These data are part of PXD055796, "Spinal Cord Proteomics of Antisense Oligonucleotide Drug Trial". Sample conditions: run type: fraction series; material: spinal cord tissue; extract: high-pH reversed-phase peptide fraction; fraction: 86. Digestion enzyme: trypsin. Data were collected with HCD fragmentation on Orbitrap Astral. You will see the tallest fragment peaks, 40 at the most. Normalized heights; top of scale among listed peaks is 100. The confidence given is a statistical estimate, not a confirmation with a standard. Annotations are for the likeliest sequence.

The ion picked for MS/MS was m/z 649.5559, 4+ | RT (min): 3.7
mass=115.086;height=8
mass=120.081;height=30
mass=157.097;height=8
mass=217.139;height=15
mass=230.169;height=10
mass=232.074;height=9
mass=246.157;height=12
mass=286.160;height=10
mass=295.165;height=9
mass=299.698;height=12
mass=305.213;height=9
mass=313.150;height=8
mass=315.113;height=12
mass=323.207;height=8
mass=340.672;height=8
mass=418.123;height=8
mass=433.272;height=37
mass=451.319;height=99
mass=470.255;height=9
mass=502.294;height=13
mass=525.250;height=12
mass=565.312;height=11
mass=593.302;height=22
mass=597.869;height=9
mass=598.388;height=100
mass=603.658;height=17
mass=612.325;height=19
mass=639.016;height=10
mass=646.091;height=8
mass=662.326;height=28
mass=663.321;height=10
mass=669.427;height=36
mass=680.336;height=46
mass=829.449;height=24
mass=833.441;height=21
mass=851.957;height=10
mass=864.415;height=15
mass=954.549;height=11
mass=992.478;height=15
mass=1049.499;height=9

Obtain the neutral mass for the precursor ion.
2594.194 Da [(m/z − 1.00728) × 4].

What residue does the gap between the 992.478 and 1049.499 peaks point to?
Observed difference: 57.021. Matching residue: glycine (G). Residue mass: 57.021.

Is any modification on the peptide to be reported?
Yes, modified as follows: a TMTpro tag on the N-terminus, carbamidomethylation on C2, carbamidomethylation on C9, carbamidomethylation on C10, carbamidomethylation on C14 and a TMTpro tag on K17.

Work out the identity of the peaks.
120.081 is immonium F, 232.074 is int C[+57.0215]A, 299.698 is y2^2, 305.213 is whole tag, 313.150 is int PSQ, 315.113 is int GPC[+57.0215], 418.123 is int PC[+57.0215]C[+57.0215], 433.272 is b1, 451.319 is y1, 593.302 is b2, 598.388 is y2, 662.326 is b3-18, 669.427 is y3, 680.336 is b3, 829.449 is y4, 864.415 is b5, 992.478 is b6, 1049.499 is b7

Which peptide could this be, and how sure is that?
[+304.2071]-QC[+57.0215]SPSQGPC[+57.0215]C[+57.0215]TAQC[+57.0215]AFK[+304.2071], confident, 99%

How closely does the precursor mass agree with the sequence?
Since the calculated m/z is 649.5572, the error works out to -1.9 ppm.

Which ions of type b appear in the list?
b1, b2, b3, b5, b6 and b7.